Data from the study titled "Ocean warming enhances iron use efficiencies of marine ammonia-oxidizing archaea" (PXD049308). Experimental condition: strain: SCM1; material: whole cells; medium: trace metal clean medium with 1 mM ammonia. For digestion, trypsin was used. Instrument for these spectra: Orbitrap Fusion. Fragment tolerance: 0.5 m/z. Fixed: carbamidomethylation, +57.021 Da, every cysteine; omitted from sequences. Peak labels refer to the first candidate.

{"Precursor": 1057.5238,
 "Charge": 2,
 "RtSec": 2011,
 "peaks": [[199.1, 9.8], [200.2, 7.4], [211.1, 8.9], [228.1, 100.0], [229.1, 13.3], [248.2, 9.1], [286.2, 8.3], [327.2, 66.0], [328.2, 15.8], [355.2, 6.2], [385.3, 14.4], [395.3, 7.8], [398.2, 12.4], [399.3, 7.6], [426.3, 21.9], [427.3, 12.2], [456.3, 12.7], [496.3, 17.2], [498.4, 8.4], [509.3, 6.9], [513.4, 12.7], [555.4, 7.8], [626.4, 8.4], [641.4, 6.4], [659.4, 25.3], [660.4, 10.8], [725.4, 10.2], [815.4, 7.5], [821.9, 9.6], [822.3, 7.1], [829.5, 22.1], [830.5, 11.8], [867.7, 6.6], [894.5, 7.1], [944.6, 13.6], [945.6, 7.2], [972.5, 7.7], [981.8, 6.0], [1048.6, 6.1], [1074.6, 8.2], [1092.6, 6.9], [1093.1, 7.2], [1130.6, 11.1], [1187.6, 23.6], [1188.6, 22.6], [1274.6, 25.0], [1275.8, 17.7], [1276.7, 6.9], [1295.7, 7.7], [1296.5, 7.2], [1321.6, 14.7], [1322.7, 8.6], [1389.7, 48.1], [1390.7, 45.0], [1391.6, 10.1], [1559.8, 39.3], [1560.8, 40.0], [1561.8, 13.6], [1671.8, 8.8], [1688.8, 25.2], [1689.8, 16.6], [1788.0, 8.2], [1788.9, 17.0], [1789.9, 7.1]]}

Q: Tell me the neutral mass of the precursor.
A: Mass (neutral) 2113.033 Da, computed as (m/z − 1.00728) × 2.

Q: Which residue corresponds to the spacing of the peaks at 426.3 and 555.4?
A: Subtraction gives 129.1, which matches the residue mass of glutamate (E) (129.0).

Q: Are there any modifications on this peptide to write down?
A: Negative.

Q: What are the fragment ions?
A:
m/z 248.2: y2 +TK
m/z 395.3: y3 +F
m/z 496.3: y4 +T
m/z 659.4: y5 +Y
m/z 829.5: y7 +GI
m/z 944.6: y8 +D
m/z 1130.6: y10 +GE
m/z 1187.6: y11 +G
m/z 1274.6: y12 +S
m/z 1389.7: y13 +D
m/z 1559.8: y15 +GI
m/z 1688.8: y16 +E
m/z 1788.0: y17 +V
m/z 894.5: y17 2+
m/z 228.1: b2 +VQ
m/z 327.2: b3 +V
m/z 426.3: b4 +V
m/z 555.4: b5 +E
m/z 725.4: b7 +GI
m/z 641.4: y5-H2O
m/z 1671.8: y16-NH3
m/z 211.1: b2-NH3
m/z 822.3: b8-H2O
m/z 1048.6: precursor-H2O 2+
m/z 660.4: y5 isotope
m/z 830.5: y7 isotope
m/z 945.6: y8 isotope
m/z 1275.8: y12 isotope
m/z 1390.7: y13 isotope
m/z 1560.8: y15 isotope
m/z 1689.8: y16 isotope

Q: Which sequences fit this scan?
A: VQVVEGIDSGGEDGIYTFTK
Assignment confidence: 99%
Next best: none in contention

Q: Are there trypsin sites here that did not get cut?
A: There are none.

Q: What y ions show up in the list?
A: y2, y3, y4, y5, y7, y8, y10, y11, y12, y13, y15, y16 and y17.

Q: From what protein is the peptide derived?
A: Protein pelota homolog (pelA, A9A148), residues 220 to 239.

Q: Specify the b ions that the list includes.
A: b2, b3, b4, b5 and b7.